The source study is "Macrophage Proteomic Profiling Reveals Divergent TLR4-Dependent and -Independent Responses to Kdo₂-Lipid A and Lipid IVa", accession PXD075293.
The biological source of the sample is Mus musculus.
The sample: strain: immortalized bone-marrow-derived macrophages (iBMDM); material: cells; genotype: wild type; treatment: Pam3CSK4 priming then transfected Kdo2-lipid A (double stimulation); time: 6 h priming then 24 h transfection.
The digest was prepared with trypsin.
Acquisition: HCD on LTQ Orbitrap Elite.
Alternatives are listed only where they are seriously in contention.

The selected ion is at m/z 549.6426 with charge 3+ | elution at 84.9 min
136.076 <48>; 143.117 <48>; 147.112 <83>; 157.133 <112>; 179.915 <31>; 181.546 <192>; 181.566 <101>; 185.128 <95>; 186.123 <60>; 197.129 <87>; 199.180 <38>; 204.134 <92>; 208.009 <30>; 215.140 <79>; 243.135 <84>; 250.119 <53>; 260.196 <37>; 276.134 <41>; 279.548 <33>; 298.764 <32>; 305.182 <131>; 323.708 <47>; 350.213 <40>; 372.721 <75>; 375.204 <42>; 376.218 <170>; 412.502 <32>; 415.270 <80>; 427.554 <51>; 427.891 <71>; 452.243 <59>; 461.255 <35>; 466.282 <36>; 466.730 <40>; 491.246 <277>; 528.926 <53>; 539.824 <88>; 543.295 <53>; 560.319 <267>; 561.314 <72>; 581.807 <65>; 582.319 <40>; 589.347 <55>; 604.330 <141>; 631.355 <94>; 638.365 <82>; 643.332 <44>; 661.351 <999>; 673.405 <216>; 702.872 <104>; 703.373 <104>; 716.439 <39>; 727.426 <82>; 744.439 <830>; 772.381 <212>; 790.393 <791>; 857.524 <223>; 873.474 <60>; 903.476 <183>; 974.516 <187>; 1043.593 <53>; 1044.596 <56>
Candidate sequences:
#1 GKFQVIAIEGLDATGK: very strong, 99%
Theoretical neutral mass: 1645.9039 Da | Precursor error: +1.2 ppm | Precursor neutral mass: 1645.906 Da | Stretches of unproven order: G1-K2, F3-Q4
Peaks accounted for: 147.112 y1; 204.134 y2; 305.182 y3; 376.218 y4; 491.246 y5; 604.330 y6; 661.351 y7; 790.393 y8; 903.476 y9; 452.243 y9^2+; 974.516 y10; 186.123 b2; 461.255 b4; 560.319 b5; 673.405 b6; 744.439 b7; 372.721 b7^2+; 857.524 b8; 1043.593 b10; 772.381 y8-H2O; 543.295 b5-NH3; 157.133 int(IA-CO); 185.128 int(IA); 215.140 int(IE-CO); 243.135 int(IE); 276.134 int(FQ); 375.204 int(FQV); 1044.596 b10 iso1